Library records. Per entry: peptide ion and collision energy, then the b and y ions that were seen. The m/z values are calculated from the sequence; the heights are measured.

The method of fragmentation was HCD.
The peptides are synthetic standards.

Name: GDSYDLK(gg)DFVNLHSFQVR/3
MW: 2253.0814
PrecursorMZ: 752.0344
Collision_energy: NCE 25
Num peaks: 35
173.056 8 b2
175.119 8 y1
260.088 19 b3
387.206 20 y6(2+)
402.246 2 y3
423.151 3 b4
443.748 5 y7(2+)
500.770 15 y8(2+)
538.178 11 b5
549.314 10 y4
550.304 13 y9(2+)
623.838 29 y10(2+)
627.786 2 b10(2+)
636.346 35 y5
651.262 11 b6
681.352 61 y11(2+)
684.807 3 b11(2+)
773.405 36 y6
802.421 93 y12(2+)
809.878 6 b13(2+)
858.963 58 y13(2+)
886.489 7 y7
893.400 15 b7
916.476 100 y14(2+)
998.008 23 y15(2+)
1000.532 16 y8
1008.427 8 b8
1041.524 9 y16(2+)
1099.601 6 y9
1155.495 4 b9
1246.669 4 y10
1254.564 7 b10
1361.696 3 y11
1368.607 3 b11
1481.691 3 b12

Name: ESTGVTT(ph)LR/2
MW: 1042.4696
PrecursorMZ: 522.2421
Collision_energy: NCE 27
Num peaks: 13
175.119 17 y1
217.082 13 b2
288.203 24 y2
335.170 5 y5(2+)
375.151 7 b4
414.205 29 y7(2+)
469.217 9 y3
474.219 5 b5
570.265 100 y4
669.333 26 y5
726.355 65 y6
827.402 30 y7
914.434 6 y8

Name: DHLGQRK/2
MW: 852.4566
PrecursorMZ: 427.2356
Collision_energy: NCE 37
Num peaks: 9
147.113 10 y1
253.093 100 b2
303.214 2 y2
354.183 2 b6(2+)
366.177 9 b3
369.722 8 y6(2+)
431.272 1 y3
488.294 51 y4
601.378 57 y5